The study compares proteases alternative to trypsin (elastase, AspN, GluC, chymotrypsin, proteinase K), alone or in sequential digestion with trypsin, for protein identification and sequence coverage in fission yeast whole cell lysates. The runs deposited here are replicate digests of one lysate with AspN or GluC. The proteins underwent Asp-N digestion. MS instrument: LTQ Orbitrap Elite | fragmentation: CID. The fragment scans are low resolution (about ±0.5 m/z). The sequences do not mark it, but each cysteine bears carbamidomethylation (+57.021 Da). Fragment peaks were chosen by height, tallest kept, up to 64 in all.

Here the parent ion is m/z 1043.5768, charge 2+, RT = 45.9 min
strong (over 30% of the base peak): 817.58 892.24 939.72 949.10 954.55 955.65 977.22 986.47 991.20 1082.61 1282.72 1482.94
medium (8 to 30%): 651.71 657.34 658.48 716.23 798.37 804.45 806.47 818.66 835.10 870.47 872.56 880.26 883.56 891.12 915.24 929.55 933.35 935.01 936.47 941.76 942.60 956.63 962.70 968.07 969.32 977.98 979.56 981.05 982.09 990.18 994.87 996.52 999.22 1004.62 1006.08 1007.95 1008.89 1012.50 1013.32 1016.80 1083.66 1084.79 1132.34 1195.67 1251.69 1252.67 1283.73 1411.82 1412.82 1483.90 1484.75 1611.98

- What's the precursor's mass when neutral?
  (m/z − 1.00728) × 2 = 2085.139 Da.

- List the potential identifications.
  DAAAFKAESLKHTQRKLTA, very high, 99%

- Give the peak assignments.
  817.58	y7
954.55	y8
1082.61	y9
1195.67	y10
1282.72	y11
1411.82	y12
1482.94	y13
915.24	y16²⁺
804.45	b8
1004.62	b10
892.24	b16²⁺
977.22	y18-H2O²⁺
657.34	b7-H2O
1251.69	b12-H2O
1252.67	b12-NH3
986.47	b10-H2O or y18²⁺
818.66	y7 M+1
955.65	y8 M+1
1083.66	y9 M+1
1283.73	y11 M+1
1412.82	y12 M+1
1483.90	y13 M+1

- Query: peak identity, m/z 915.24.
  m/z 915.24 corresponds to y16²⁺, i.e. the last 16 residues (AFKAESLKHTQRKLTA), charge 2+.

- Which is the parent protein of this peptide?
  Large ribosomal subunit protein uL18A (rpl501, P52822), residues 259 to 277.

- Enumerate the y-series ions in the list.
  y7, y8, y9, y10, y11, y12, y13 and y16.

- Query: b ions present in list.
  b8, b10 and b16.